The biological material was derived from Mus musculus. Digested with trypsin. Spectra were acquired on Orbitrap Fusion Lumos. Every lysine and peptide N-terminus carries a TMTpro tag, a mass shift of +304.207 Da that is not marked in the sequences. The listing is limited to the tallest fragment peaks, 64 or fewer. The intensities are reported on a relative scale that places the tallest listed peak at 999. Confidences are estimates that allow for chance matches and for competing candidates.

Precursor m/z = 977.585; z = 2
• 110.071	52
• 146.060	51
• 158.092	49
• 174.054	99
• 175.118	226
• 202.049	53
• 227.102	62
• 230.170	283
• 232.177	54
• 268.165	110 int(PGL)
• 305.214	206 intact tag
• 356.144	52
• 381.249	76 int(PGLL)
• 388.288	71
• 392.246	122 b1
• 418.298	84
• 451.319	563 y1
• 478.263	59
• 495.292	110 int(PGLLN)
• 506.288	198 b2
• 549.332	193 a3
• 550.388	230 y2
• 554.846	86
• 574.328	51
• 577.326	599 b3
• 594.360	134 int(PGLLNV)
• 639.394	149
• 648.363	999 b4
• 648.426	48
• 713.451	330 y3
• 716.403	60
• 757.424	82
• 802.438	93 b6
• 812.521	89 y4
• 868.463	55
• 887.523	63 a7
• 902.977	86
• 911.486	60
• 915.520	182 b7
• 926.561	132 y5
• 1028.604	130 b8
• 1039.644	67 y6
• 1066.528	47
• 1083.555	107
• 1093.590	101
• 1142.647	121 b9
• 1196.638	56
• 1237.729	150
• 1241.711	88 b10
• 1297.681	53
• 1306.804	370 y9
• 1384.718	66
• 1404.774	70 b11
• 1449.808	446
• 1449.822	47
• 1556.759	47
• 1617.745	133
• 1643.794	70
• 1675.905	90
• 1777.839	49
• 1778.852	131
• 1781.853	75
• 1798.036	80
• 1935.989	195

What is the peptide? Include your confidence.
SNAAPGLLNVYVK
Assignment confidence: 99%
Close rivals: none found

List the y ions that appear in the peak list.
y1, y2, y3, y4, y5, y6 and y9.

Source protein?
Receptor-type tyrosine-protein phosphatase mu (Ptprm, P28828), residues 107 to 119.

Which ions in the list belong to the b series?
b1, b2, b3, b4, b6, b7, b8, b9, b10 and b11.